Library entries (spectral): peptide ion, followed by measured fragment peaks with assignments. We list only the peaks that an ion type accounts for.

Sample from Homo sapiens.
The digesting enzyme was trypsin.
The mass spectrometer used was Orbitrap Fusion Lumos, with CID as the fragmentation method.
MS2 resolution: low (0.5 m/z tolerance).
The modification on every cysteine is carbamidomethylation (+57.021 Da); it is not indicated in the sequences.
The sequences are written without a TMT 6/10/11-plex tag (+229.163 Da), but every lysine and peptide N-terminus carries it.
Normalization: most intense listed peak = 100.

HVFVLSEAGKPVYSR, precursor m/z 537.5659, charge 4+
307.35 [30](b3^2+) 311.33 [18](y5^2+) 356.67 [52](b4^2+) 367.18 [7](b1) 413.52 [53](b5^2+) 425.19 [5](y3) 456.75 [15](b6^2+) 466.26 [19](b2) 467.30 [6](b2 M+1) 479.61 [16](y11^3+)
512.30 [34](b7-H2O^2+ or y12^3+) 518.29 [49](y7^2+) 521.50 [61](b7^2+) 554.08 [100](y8^2+) 556.77 [27](b8^2+) 585.51 [19](b9^2+ or a3) 613.35 [24](b3) 618.73 [80](y9^2+) 621.31 [76](y5) 661.81 [62](y10^2+)
712.47 [38](b4) 718.30 [21](y11^2+) 764.28 [21](b10^2+) 768.25 [30](y12^2+) 825.52 [12](b5)
Match confidence: 0.99